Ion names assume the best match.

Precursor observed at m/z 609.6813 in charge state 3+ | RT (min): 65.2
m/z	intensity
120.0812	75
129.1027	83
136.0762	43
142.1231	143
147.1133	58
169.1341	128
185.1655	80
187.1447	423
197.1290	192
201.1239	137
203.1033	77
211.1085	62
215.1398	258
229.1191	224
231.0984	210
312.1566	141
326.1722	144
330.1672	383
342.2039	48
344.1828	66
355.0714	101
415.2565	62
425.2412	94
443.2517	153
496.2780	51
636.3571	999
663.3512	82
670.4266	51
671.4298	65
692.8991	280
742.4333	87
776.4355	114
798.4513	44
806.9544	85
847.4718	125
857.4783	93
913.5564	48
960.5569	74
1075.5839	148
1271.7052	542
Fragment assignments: 129.10 [y1-H2O], 147.11 [y1], 187.14 [a2], 197.13 [b2-H2O], 201.12 [internal EV-CO], 203.10 [internal TE-CO], 211.11 [internal EV-H2O], 215.14 [b2], 229.12 [internal EV], 231.10 [internal TE], 312.16 [internal PVD], 326.17 [b3-H2O], 330.17 [internal TEV], 342.20 [internal EVI], 344.18 [b3], 415.26 [a4], 425.24 [b4-H2O], 443.25 [b4], 496.28 [internal PVDLA], 636.36 [y11 2+], 663.35 [y5], 692.90 [y12 2+], 742.43 [y13 2+], 776.44 [y6], 806.95 [y14 2+], 847.47 [y7], 857.48 [y15 2+], 960.56 [y8], 1075.58 [y9], 1271.71 [y11]
Suggested sequence: ITEVIPVDLAIEQMKK (confidence 0.99)
Mods: none
Chemical formula: C82H143N19O25S
Calculated monoisotopic mass: 1826.0223 Da
Error: -0.1 ppm
Share of listed intensity explained: 88%
Neutral mass: 1826.022 Da

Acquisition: Conditions of this sample: organism: mouse cecal microbiota; treatment: 100% U-13C glucose labelling; medium: deoxygenated M9 medium with 0.3 g/L sodium thioglycolate; setting: anaerobic incubation. Proteolysis was carried out with trypsin. The measurements used Orbitrap Fusion Lumos as the mass spectrometer and HCD for fragmentation.